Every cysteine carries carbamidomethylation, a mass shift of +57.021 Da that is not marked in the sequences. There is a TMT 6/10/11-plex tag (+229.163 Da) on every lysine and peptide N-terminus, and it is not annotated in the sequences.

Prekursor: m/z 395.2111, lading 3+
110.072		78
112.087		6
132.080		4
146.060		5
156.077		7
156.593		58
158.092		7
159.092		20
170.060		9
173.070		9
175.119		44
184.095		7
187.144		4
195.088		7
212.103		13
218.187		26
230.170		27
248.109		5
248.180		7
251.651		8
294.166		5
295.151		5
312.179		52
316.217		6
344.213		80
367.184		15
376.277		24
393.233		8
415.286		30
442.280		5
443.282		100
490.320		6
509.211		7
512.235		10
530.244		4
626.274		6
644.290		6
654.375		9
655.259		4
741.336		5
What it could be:
- NVPNW[Dioxidation]HR: fairly high
PTMs: dioxidation on W5; Molecular formula: C49[13C]4H79N16[15N]O14; Calculated mass: 1182.6097 Da; Precursor mass error: +1.5 ppm; Matched intensity: 77%; Backbone bonds with an ion: 6 of 6; Neutral mass: 1182.611 Da
Fragment matches:
imm. H	110.072
imm. R-NH3	112.087
y2++	156.593
y1-NH3+	158.092
imm. W	159.092
y1+	175.119
int(PN)	212.103
intact tag	230.170
y2-H2O+	294.166
y2-NH3+	295.151
y2+	312.179
a1+	316.217
b1+	344.213
a2+	415.286
b2+	443.282
y3-H2O+	512.235
y3+	530.244
y4+	644.290
b4+	654.375
y5+	741.336

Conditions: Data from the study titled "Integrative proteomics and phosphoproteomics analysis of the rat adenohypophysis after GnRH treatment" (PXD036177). Organism(s): Rattus norvegicus. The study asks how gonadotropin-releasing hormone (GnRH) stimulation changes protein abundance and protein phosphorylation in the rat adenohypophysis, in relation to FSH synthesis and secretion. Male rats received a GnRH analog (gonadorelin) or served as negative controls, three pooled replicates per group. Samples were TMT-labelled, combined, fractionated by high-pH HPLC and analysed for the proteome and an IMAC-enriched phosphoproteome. Sample conditions: material: adenohypophysis; multiplexed conditions: negative control and GnRH (gonadorelin) treated. The peptides come from proteins digested with trypsin. The mass spectrometer used was Q Exactive HF, with HCD as the fragmentation method.